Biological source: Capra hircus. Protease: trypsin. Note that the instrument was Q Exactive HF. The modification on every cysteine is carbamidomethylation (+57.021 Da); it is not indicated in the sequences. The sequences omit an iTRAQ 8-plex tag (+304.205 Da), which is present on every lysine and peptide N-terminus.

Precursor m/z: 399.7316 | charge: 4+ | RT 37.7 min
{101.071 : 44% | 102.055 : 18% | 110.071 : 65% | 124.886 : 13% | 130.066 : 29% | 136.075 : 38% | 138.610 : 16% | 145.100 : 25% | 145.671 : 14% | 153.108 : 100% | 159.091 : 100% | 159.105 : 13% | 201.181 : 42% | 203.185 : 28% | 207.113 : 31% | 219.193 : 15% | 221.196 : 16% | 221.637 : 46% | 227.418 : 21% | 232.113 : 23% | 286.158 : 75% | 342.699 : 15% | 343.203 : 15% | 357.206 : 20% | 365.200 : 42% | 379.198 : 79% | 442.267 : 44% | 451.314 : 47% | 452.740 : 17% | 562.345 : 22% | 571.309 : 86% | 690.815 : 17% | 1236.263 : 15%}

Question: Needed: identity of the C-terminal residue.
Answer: Lysine [K].

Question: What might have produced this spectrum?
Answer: {"HEWFLQK": "95%"}

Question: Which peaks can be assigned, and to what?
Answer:
ion	m/z
Imm-Q	101.071
Imm-E	102.055
Imm-H	110.071
Imm-W	159.091
b1++	221.637
b2++	286.158
b3++	379.198
b1	442.267
y1	451.314
y2-NH3	562.345
b2	571.309

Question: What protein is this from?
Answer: Supervillin (SVIL, A0A452EVW2), residues 286 to 292 (shared; other genes: 7).